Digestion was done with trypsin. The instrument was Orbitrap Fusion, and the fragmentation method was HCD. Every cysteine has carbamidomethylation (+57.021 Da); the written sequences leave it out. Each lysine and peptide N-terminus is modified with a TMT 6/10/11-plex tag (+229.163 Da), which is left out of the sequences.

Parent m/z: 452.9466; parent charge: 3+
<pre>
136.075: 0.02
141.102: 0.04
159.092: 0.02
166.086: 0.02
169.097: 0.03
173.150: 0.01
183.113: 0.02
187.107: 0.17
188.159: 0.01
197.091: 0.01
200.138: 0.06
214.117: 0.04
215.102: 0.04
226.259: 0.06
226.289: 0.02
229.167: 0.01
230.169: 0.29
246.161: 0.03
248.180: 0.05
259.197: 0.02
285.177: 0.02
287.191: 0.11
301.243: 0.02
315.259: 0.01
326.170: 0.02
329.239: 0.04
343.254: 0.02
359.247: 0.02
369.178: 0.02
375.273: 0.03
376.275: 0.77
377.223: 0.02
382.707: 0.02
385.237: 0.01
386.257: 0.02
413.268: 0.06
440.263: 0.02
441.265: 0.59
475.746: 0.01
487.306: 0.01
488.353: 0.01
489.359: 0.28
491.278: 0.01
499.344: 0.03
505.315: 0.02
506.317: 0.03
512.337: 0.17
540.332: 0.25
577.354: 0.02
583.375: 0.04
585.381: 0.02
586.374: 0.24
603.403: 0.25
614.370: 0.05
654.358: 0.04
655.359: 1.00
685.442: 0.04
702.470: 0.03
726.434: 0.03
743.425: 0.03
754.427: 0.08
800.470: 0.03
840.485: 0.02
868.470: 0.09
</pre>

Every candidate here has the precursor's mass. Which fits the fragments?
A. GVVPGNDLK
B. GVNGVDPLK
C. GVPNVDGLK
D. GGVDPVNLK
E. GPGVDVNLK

Answer: E (GPGVDVNLK). The matched b and y ions number 5 for A, 5 for B, 5 for C, 8 for D and 10 for E.

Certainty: 0.99
Fragment assignments:
655.36	b5+
376.28	y1+
441.27	b3+
230.17	whole tag
489.36	y2+
603.40	y3+
540.33	b4+
586.37	y3-NH3+
512.34	a4+
187.11	int(VD-CO)
287.19	b1+
868.47	b7+
754.43	b6+
413.27	a3+
685.44	y4-NH3+
214.12	int(VN)
215.10	int(VD)
800.47	y5-NH3+
702.47	y4+
726.43	a6+
259.20	a1+
369.18	int(PGVD)
359.25	y1-NH3+